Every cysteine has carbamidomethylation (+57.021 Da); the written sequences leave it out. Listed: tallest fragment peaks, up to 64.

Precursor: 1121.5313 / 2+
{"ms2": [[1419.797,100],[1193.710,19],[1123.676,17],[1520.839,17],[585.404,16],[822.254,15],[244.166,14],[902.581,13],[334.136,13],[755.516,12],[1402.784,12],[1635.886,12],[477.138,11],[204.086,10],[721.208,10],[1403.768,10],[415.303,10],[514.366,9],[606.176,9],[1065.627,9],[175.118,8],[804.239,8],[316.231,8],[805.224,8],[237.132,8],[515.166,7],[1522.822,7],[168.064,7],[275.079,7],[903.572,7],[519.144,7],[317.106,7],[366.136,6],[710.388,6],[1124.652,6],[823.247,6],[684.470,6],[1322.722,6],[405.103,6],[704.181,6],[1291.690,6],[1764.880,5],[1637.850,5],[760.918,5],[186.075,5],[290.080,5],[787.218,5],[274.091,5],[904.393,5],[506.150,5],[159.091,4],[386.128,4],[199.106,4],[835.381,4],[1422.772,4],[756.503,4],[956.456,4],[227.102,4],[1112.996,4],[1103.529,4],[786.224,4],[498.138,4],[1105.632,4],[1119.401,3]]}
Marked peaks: 756.503 = y7; 903.572 = y8; 317.106 = b3; 477.138 = b4; 606.176 = b5; 721.208 = b6; 822.254 = b7; 1119.401 = b10; 1402.784 = y13-H2O; 1403.768 = y13-NH3; 704.181 = b6-NH3; 804.239 = b7-H2O; 805.224 = b7-NH3; 1112.996 = parent-NH3++
Best hit: SDNCEDTPEAGYFAIAVVKK[+27.9949] (25%); or SDNCEDTPEAGYFAIAVVK[+27.9949]K (10%)
The fragments leave the site open.

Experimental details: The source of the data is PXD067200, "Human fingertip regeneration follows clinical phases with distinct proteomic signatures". The sample was prepared from Homo sapiens. Recorded for this sample: material: wound fluid; clinical group: fingertip amputation wound; treatment: silicone finger cap. The protease here was trypsin. Spectrometer: Q Exactive HF.